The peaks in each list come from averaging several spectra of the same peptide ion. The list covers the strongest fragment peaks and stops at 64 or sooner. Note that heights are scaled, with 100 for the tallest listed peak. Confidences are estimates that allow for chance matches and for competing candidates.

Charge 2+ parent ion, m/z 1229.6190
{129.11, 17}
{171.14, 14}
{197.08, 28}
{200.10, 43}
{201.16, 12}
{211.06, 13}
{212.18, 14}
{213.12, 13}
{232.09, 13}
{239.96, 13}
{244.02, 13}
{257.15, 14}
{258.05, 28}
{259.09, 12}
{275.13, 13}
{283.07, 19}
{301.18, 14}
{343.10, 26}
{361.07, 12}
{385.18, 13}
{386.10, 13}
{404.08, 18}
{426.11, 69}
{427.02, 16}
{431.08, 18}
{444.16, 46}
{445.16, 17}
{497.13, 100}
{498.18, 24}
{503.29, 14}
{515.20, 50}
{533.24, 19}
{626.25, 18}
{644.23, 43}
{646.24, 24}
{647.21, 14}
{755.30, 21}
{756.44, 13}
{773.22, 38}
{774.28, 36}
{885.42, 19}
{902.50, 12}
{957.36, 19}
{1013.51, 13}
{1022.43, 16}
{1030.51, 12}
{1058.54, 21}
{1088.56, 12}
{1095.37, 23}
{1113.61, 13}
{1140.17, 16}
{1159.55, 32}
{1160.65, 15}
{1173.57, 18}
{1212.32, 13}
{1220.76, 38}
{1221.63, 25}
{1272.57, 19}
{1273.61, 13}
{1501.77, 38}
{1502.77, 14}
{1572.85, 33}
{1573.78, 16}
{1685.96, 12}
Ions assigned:
| m/z | ion |
|---|---|
| 275.13 | y(2) |
| 404.08 | y(3) |
| 533.24 | y(4) |
| 646.24 | y(5) |
| 902.50 | y(7) |
| 1030.51 | y(8) |
| 1159.55 | y(9) |
| 1272.57 | y(10) |
| 1501.77 | y(12) |
| 1572.85 | y(13) |
| 1685.96 | y(14) |
| 343.10 | b(3) |
| 444.16 | b(4) |
| 515.20 | b(5) |
| 644.23 | b(6) |
| 773.22 | b(7) |
| 957.36 | b(9) |
| 129.11 | y(1)-18 |
| 257.15 | y(2)-18 |
| 258.05 | y(2)-17 |
| 386.10 | y(3)-18 |
| 885.42 | y(7)-17 |
| 1013.51 | y(8)-17 |
| 197.08 | b(2)-18 |
| 426.11 | b(4)-18 |
| 497.13 | b(5)-18 |
| 626.25 | b(6)-18 |
| 755.30 | b(7)-18 |
| 1058.54 | b(10) or y(18)^2+ |
| 1220.76 | precursor-18^2+ |
| 427.02 | b(4)-18 isotope |
| 445.16 | b(4) isotope |
| 756.44 | b(7)-18 isotope |
| 1160.65 | y(9) isotope |
| 1273.61 | y(10) isotope |
| 1502.77 | y(12) isotope |
| 1573.78 | y(13) isotope |
Rank 1: [Acetyl]-TAQTAEELATQIEQQKLEEQK [very high, 99%]
Modified residues: acetylation on the N-terminus; Chemical formula: C103H172N28O41; Order taken from the database: T1-Q3, T10-Q11, Q15-K16, Q20-K21

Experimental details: Derived from Zea mays. The fragments were produced by HCD. Fragment m/z values are accurate only to about 0.5.